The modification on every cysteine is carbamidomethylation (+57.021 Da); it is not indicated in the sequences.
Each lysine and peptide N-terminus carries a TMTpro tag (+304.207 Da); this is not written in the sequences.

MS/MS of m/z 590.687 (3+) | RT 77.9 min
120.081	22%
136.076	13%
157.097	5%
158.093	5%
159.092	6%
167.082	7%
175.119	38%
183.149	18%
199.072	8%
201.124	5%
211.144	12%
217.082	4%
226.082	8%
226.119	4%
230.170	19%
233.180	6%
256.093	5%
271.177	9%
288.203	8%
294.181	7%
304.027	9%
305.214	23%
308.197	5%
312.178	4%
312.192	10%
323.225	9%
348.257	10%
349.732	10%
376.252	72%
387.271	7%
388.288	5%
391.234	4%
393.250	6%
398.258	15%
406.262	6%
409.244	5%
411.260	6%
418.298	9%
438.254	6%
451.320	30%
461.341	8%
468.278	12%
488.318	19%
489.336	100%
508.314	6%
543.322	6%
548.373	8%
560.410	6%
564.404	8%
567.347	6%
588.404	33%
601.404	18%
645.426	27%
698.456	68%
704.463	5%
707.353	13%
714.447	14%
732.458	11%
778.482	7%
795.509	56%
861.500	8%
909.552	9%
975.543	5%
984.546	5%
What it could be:
  ALVGSENPPLTVIR - almost certain
Modified residues: only the fixed ones
Formula: C73[13C]7H137N19[15N]2O23
Explained intensity: 74%
Backbone bonds with an ion: 13 of 13
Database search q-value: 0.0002
Protein: IQ motif containing GTPase activating protein 2 (Iqgap2, A0A8I6AM38)
Location: 772-785
Order not fixed by the main ion series: none
Fragment annotation: internal VG 157.097; y1-NH3 158.093; y1 175.119; internal PL-CO 183.149; internal SE-H2O 199.072; internal TV 201.124; internal PL 211.144; internal SE 217.082; y2-NH3 271.177; y2 288.203; internal PLT-H2O 294.181; cleaved tag 305.214; internal PPL 308.197; internal PLT 312.192; a1 348.257; y6 2+ 349.732; b1 376.252; y3 387.271; y7 2+ 398.258; internal PPLT 409.244; internal PLTV 411.260; a2 461.341; y4 488.318; b2 489.336; internal PPLTV 508.314; a3 560.410; b3 588.404; y5 601.404; b4 645.426; y6 698.456; a5 704.463; b5-H2O 714.447; b5 732.458; y7-NH3 778.482; y7 795.509; b6 861.500; y8 909.552; b7 975.543

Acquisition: In terms of species, the sample is from Rattus norvegicus. Digested with trypsin. Measured on Q Exactive HF (HCD).